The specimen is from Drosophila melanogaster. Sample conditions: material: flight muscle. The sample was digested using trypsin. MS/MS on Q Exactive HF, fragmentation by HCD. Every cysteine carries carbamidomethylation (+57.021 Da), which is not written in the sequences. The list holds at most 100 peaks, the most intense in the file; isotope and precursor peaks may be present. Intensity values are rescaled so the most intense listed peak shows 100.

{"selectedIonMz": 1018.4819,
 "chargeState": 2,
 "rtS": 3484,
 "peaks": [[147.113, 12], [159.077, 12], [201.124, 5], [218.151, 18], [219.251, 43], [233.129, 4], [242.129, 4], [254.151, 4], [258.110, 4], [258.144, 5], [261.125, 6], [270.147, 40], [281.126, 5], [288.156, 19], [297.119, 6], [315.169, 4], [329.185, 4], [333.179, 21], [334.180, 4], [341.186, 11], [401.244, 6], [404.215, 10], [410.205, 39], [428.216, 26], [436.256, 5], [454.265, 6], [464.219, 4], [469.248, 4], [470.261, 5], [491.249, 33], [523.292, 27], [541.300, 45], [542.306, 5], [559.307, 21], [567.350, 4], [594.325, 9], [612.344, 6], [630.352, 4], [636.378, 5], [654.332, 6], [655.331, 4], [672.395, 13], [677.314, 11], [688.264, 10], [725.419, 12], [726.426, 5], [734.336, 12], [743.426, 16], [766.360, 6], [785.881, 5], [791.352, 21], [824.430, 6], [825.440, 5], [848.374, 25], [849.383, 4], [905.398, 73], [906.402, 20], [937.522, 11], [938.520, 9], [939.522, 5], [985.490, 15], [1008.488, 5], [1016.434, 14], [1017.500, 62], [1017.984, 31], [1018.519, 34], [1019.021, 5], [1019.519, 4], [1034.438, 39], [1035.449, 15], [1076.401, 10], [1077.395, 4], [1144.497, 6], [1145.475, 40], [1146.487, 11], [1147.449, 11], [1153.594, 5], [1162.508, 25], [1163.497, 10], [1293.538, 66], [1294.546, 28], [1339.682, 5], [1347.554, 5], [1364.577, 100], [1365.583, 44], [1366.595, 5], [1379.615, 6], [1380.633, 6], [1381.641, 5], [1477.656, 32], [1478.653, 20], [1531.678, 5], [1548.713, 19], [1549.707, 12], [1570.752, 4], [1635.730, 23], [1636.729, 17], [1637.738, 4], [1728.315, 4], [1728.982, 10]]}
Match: SSILSAIAMQEGGGGGESADAK
Reliability: 99%
Also possible: nothing close
Calculated monoisotopic mass: 2034.9528 Da; Precursor error: -1.7 ppm; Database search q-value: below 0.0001; Source protein: Stretchin-Mlck, isoform R (Strn-Mlck, A1ZA73); Position in protein: 914-935; Residues whose order the peaks leave open: S1-I3, G16-E17
Identified fragments:
147.113,y1
218.151,y2
333.179,y3
404.215,y4
491.249,y5
677.314,y7
734.336,y8
791.352,y9
848.374,y10
905.398,y11
1034.438,y12
1162.508,y13
1293.538,y14
1364.577,y15
1477.656,y16
1548.713,y17
1635.730,y18
288.156,b3
401.244,b4
559.307,b6
672.395,b7
743.426,b8
201.124,y2-NH3
315.169,y3-H2O
1016.434,y12-H2O
1144.497,y13-H2O
1145.475,y13-NH3
1347.554,y15-NH3
1531.678,y17-NH3
270.147,b3-H2O
470.261,b5-H2O
541.300,b6-H2O
725.419,b8-H2O
985.490,b10-NH3
159.077,internal SA
258.110,internal QE
334.180,y3 iso1
542.306,b6-H2O iso1
726.426,b8-H2O iso1
849.383,y10 iso1
906.402,y11 iso1
1035.449,y12 iso1
1146.487,y13-NH3 iso1
1294.546,y14 iso1
1365.583,y15 iso1
1366.595,y15 iso2
1478.653,y16 iso1
1549.707,y17 iso1
1636.729,y18 iso1
1637.738,y18 iso2